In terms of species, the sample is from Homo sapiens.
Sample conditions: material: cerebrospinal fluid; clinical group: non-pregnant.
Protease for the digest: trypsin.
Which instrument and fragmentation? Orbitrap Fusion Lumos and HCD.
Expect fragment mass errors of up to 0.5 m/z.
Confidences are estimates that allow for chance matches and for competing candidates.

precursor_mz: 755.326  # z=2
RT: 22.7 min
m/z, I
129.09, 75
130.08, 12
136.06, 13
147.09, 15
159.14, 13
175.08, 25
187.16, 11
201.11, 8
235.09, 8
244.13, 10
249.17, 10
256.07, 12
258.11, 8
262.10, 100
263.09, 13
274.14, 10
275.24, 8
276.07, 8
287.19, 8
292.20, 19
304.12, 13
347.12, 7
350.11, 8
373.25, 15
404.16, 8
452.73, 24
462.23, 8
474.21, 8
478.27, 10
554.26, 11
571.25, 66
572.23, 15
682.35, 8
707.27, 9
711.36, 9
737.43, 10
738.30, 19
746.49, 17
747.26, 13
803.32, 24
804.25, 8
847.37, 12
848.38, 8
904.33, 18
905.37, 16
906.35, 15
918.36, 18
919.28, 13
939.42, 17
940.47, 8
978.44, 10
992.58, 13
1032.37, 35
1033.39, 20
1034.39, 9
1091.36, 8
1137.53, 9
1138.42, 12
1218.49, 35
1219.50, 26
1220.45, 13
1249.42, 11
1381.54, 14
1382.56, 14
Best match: KYWNDCEPPDSR
Assignment confidence: confident, 99%
Intensity explained: 54%
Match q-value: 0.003
Source protein: Histidine-rich glycoprotein (HRG, P04196)
Observed mass: 1508.637 Da
Peak labels:
Y immonium	136.06
W immonium	159.14
y1+	175.08
y2-H2O+	244.13
y2+	262.10
b2-H2O+	274.14
b2+	292.20
y4+	474.21
b3+	478.27
y5-NH3+	554.26
y5+	571.25
y5+ M+1	572.23
y6-H2O+ or y11-H2O++	682.35
b5+	707.27
parent-H2O++	746.49
y7+	803.32
y7+ M+1	804.25
y8+	918.36
y8+ M+1	919.28
b7+	939.42
b7+ M+1	940.47
y9+	1032.37
y9+ M+1	1033.39
y10+	1218.49
y10+ M+1	1219.50
y11+	1381.54
y11+ M+1	1382.56